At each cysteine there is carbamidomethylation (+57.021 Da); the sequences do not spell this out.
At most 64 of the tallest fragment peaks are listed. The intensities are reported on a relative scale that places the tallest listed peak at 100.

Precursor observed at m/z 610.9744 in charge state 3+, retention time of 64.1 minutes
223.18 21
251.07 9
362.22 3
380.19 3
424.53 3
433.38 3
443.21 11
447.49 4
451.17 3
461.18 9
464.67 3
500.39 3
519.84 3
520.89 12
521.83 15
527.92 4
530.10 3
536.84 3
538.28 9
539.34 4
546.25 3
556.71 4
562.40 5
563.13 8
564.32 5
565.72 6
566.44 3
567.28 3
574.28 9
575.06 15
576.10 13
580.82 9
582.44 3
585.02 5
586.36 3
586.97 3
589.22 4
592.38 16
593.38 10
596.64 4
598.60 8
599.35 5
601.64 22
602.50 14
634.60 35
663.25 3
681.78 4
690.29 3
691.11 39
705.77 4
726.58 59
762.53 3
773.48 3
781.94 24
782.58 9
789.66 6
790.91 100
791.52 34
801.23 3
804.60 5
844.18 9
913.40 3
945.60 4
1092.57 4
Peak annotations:
y8++ 520.89
y10++ +VQ 634.60
y11+++ +L 461.18
y12++ +A 726.58
y13++ +E 790.91
b2 +SY 251.07
b3 +E 380.19
b4 +A 451.17
b6 +LV 663.25
b8++ +QH 464.67
y7-H2O++ 443.21
y13-H2O++ 781.94
b5-H2O 546.25
a2 223.18
y5 or y11++ 691.11
Leading candidate: SYEALVQHVIEDHER[Label:13C(6)]
Estimated probability: 0.99
Other candidates: n/a
Modified residues: a heavy SILAC label on R15
Chemical formula: C73[13C]6H121N23O27
Monoisotopic mass: 1829.9004 Da
Mass error: +0.6 ppm
Intensity explained: 51%
Cleavages seen: 7 of 14
Protein match: Activity-dependent neuroprotector homeobox protein (Adnp, Q9Z103)
Taxon: Mus musculus
Measured neutral mass: 1829.901 Da
Stretches of unproven order: S1-Y2, V9-R15

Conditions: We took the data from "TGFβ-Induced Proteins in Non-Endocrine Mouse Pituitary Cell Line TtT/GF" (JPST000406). The sample originates from Mus musculus. Sample conditions: strain: TtT/GF; material: cultured cells; silac mix: vehicle (light) and SB431542 TGFβ receptor I inhibitor (heavy); fraction: fraction 5. The protease here was trypsin. Spectrometer: LTQ Orbitrap. Fragments were measured at unit resolution, so match them within 0.5 m/z.